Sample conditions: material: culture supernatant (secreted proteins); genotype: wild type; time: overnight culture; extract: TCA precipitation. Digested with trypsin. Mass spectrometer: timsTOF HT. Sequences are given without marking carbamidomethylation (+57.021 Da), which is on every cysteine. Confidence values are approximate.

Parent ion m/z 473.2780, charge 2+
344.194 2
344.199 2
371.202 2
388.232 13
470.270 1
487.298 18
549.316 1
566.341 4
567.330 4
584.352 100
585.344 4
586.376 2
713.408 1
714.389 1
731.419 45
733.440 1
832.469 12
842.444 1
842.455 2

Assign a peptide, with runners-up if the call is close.
- LTFPVGGVR, probability 0.99

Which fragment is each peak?
584.352  y6
731.419  y7
487.298  y5
388.232  y4
832.469  y8
567.330  y6-NH3
344.199  internal-FPV
344.194  b3-H2O
371.202  y4-NH3
470.270  y5-NH3
714.389  y7-NH3